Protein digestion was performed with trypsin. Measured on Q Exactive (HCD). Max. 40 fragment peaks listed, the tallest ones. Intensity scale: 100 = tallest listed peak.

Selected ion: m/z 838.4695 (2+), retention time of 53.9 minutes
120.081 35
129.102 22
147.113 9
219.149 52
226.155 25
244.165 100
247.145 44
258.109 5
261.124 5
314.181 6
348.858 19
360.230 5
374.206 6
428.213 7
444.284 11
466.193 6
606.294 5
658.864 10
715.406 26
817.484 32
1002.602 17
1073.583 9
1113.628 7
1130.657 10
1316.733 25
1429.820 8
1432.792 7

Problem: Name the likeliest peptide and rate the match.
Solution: FVIGEQGKPYISLPK
Match confidence: 0.90
Other possibilities: none found

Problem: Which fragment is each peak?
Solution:
ion	m/z
y1	147.113
y2	244.165
y4	444.284
y7	817.484
y9	1002.602
y10	1130.657
y12	1316.733
y12(2+)	658.864
y13	1429.820
y13(2+)	715.406
b2	247.145
b3	360.230
b13	1432.792
y1-18	129.102
y2-18	226.155
y10-17	1113.628
a2	219.149
int EQ	258.109
int PY	261.124
int QGK	314.181
int PYI	374.206
int IGEQ	428.213
immonium F	120.081

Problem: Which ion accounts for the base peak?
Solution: The m/z 244.165 peak is y2, meaning the last 2 residues (PK), charge 1+.

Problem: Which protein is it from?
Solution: Small ribosomal subunit protein eS4B (RPS4B, P0CX36), residues 226 to 240.